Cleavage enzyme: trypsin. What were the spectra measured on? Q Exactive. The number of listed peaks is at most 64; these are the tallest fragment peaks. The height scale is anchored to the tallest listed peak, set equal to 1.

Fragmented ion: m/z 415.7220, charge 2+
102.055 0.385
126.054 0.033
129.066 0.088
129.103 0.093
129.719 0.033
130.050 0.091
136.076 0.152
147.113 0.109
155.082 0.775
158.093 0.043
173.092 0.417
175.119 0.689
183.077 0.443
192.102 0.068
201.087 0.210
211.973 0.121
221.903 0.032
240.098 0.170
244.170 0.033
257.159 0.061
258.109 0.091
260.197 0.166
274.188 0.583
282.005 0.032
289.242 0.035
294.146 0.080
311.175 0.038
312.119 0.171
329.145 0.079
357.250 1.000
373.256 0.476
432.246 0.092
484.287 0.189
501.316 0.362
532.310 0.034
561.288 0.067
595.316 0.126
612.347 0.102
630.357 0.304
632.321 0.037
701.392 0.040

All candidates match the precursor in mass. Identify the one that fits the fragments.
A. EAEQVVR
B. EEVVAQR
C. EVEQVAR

(A)

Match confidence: near certain
Assigned peaks:
ion	m/z
y1	175.12
y2	274.19
y3	373.26
b2-H2O	183.08
a2	173.09
a1	102.06
y4	501.32
y5	630.36
b2	201.09
y4-NH3	484.29
b3-H2O	312.12
internal EQ-H2O	240.10
y5-H2O	612.35
internal EQ	258.11
internal AEQ	329.15
y2-NH3	257.16
y1-NH3	158.09
y6	701.39